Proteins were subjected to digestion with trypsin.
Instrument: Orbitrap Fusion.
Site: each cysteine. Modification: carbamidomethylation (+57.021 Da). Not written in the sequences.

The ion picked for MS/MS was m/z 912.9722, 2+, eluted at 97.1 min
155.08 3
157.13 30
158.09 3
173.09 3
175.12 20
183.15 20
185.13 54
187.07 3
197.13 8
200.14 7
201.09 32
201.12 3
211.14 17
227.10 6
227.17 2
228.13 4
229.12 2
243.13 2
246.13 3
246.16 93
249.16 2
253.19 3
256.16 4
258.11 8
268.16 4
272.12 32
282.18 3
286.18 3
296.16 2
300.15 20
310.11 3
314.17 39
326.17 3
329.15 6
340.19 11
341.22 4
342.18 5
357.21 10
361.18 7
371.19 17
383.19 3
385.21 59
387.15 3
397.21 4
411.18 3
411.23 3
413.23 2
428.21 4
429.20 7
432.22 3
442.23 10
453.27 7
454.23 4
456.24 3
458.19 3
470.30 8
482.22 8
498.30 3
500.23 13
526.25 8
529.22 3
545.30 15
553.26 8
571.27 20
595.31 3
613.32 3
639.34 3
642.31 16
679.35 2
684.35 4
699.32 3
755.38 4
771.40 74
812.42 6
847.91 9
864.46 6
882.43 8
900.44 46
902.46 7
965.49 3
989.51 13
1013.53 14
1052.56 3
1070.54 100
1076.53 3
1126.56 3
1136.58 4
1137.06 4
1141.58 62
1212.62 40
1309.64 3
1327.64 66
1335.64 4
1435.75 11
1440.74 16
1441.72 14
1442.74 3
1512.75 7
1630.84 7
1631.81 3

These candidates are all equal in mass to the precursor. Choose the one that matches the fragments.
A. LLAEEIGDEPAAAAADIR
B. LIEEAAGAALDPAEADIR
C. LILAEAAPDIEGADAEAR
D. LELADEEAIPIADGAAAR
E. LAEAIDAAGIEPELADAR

E, peptide LAEAIDAAGIEPELADAR. The matched b and y ions number 3 for A, 7 for B, 3 for C, 3 for D and 21 for E.

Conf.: firm, 99%
Peaks accounted for:
- 157.13: a2
- 158.09: y1-NH3
- 173.09: int(AE-CO)
- 175.12: y1
- 185.13: b2
- 187.07: int(DA)
- 201.09: int(AE)
- 201.12: int(ID-CO)
- 227.10: int(EP)
- 229.12: int(ID)
- 243.13: int(IE)
- 246.16: y2
- 258.11: int(DAA)
- 272.12: int(AEA)
- 286.18: a3
- 296.16: b3-H2O
- 300.15: int(AID)
- 314.17: b3
- 340.19: int(IEP)
- 357.21: a4
- 361.18: y3
- 371.19: int(AIDA)
- 385.21: b4
- 397.21: int(GIEP)
- 429.20: int(EAID)
- 432.22: y4
- 470.30: a5
- 498.30: b5
- 526.25: int(PELAD)
- 545.30: y5
- 595.31: b6-H2O
- 613.32: b6
- 684.35: b7
- 755.38: b8
- 771.40: y7
- 812.42: b9
- 847.91: y17-NH3^2
- 882.43: y8-H2O
- 900.44: y8
- 1013.53: y9
- 1070.54: y10
- 1141.58: y11
- 1212.62: y12
- 1309.64: y13-H2O
- 1327.64: y13
- 1440.74: y14